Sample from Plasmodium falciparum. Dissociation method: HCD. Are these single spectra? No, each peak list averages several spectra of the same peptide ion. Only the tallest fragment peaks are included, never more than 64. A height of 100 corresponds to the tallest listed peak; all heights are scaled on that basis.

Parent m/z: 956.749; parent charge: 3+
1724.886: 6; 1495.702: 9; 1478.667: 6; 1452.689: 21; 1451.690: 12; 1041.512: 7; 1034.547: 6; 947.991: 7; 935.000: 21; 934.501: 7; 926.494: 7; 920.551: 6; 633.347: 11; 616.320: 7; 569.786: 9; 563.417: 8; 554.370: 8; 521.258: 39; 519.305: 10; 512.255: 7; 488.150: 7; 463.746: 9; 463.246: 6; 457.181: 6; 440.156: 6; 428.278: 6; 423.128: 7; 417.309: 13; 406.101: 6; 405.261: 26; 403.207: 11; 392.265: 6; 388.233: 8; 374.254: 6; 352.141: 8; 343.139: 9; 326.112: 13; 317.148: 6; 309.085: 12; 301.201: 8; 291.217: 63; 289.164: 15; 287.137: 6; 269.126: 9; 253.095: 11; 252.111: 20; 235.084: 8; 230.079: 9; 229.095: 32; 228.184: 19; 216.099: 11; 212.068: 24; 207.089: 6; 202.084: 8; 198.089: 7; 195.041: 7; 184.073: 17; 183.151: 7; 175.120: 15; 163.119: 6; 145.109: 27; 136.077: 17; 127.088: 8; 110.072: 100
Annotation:
y1+ 175.120
y2+ 289.164
y3+ 403.207
b1+ 417.309
b2+ 554.370
b5++ 463.746
b6+ 1041.512
b6++ 521.258
b7++ 569.786
b6-H2O++ 512.255
PC(cam)DD internal 488.150
imm H 110.072
imm Y 136.077
cleaved tag 145.109
Putative peptide: (itraq4)-K(itraq4)HPC(cam)DDPIYSNNTC(cam)C(cam)AEDNNR, strong
PTMs: an iTRAQ 4-plex tag on the N-terminus, an iTRAQ 4-plex tag on K1, carbamidomethylation on C4, carbamidomethylation on C14 and carbamidomethylation on C15 | Chemical formula: C109[13C]6H178N36[15N]2O42S3 | Backbone bonds with an ion: 8 of 20